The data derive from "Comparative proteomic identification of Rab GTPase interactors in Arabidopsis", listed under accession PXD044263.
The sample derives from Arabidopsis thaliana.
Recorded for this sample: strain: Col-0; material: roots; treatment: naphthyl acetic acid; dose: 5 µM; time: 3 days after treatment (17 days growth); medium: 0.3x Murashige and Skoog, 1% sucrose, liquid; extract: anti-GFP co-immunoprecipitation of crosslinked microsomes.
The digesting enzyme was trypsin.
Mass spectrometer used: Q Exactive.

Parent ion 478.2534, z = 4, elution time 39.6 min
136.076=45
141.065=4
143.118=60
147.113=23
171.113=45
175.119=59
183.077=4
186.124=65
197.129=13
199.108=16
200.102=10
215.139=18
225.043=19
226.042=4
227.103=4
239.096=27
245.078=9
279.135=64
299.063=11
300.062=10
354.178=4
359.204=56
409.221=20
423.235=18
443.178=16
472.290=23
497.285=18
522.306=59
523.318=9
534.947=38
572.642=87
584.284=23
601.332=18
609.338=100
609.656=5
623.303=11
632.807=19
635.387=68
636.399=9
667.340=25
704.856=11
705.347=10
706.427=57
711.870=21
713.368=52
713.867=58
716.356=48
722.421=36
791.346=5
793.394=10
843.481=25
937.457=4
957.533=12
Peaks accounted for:
635.387: y5+
143.118: a2+
175.119: y1+
522.306: y4+
713.867: y12++ M+1
706.427: y6+
713.368: y12++
171.113: b2+
843.481: y7+
423.235: y3+
957.533: y8+
704.856: y12-NH3++
Likeliest peptide: LGEGKPENQNHAIVFTR
Match probability: 99%
Modifications: none
Elemental formula: C83H132N26O26
Error: +2.0 ppm
Matched intensity: 35%
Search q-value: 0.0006
Order not fixed by the main ion series: L1-G2, E3-K5, P6-Q9, F15-T16